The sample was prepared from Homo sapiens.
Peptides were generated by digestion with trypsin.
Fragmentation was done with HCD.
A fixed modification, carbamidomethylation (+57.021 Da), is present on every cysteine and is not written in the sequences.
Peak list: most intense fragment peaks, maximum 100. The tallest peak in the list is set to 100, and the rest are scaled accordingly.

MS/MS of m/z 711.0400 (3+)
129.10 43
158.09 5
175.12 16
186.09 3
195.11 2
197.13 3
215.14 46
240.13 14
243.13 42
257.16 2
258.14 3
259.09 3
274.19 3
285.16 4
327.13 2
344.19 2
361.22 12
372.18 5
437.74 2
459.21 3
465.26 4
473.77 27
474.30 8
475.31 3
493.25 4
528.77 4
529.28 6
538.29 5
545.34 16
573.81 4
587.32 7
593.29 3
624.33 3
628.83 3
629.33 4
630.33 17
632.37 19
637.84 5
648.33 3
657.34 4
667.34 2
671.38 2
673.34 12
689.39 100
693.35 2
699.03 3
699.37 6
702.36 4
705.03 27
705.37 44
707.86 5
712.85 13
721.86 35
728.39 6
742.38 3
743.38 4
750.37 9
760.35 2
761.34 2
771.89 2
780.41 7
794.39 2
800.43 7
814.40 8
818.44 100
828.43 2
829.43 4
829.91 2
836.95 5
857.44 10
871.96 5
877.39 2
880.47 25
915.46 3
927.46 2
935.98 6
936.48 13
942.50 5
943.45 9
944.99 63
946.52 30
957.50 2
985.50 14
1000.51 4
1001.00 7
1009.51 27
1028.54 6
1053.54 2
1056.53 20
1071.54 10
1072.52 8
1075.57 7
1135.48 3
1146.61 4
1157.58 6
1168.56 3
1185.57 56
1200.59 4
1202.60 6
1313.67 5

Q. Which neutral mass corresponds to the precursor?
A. 2130.098 Da, found by subtracting 1.00728 from the m/z and multiplying the difference by 3.

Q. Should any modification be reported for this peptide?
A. No modification to report.

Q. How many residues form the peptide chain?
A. It has 19 residues.

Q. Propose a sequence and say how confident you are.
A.
  LEESLREQAEKEGSALSVR (confidence 0.99)

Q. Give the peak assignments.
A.
* 158.09 = y1-NH3
* 175.12 = y1
* 215.14 = a2
* 240.13 = EK-H2O internal
* 243.13 = b2
* 257.16 = y2-NH3
* 258.14 = EK internal
* 259.09 = EE internal
* 274.19 = y2
* 344.19 = y3-NH3
* 361.22 = y3
* 372.18 = b3
* 459.21 = b4
* 465.26 = y9-NH3++
* 473.77 = y9++
* 474.30 = y4
* 493.25 = b8++
* 528.77 = b9++
* 538.29 = y10++
* 545.34 = y5
* 573.81 = y11++
* 587.32 = y16+++
* 593.29 = b10++
* 628.83 = y12-H2O++
* 629.33 = y12-NH3++
* 630.33 = y17+++
* 632.37 = y6
* 637.84 = y12++
* 648.33 = b11-H2O++
* 657.34 = b11++
* 671.38 = y7-H2O
* 673.34 = y18+++
* 689.39 = y7
* 693.35 = y13-H2O++
* 702.36 = y13++
* 705.03 = parent-H2O+++
* 705.37 = parent-NH3+++
* 712.85 = b12-H2O++
* 721.86 = b12++
* 728.39 = b6
* 750.37 = b13++
* 771.89 = y14-NH3++
* 780.41 = y14++
* 800.43 = y8-H2O
* 818.44 = y8
* 828.43 = y15-NH3++
* 836.95 = y15++
* 857.44 = b7
* 871.96 = y16-NH3++
* 880.47 = y16++
* 935.98 = y17-H2O++
* 936.48 = y17-NH3++
* 944.99 = y17++
* 957.50 = a8
* 985.50 = b8
* 1000.51 = y18-H2O++
* 1001.00 = y18-NH3++
* 1009.51 = y18++
* 1028.54 = a9
* 1056.53 = b9
* 1075.57 = y10
* 1146.61 = y11
* 1157.58 = a10
* 1185.57 = b10
* 1313.67 = b11